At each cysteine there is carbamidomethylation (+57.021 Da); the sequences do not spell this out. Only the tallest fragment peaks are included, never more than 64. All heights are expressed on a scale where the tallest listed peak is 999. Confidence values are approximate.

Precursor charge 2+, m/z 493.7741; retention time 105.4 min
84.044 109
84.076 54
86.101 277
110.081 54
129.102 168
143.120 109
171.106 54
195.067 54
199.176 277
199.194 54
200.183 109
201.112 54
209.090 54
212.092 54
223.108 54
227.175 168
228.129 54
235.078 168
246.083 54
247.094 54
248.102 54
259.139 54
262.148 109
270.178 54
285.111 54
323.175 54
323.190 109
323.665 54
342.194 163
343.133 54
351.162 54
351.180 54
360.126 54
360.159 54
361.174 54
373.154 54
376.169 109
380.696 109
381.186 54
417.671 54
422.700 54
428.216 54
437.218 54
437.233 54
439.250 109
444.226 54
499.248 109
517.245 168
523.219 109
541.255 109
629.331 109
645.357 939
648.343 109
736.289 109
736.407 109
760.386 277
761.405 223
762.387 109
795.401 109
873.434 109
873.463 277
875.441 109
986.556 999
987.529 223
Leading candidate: ILDPNMRK (confidence 0.98)
Modifications: none
Molecular formula: C42H75N13O12S
Precursor error: -4.3 ppm
Share of listed intensity explained: 46%
Order not shown by the fragments: N5-K8
Ions assigned:
prec	986.556
y5	645.357
a2	199.176
y6	760.386
y7	873.463
y1-H2O	129.102
b2	227.175
b3	342.194
y6²⁺	380.696
b4	439.250
int PNMR	499.248
y5²⁺	323.175
y7-H2O²⁺	428.216
y7²⁺	437.233

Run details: Sample conditions: organism: Helicobacter pylori. Protease: trypsin.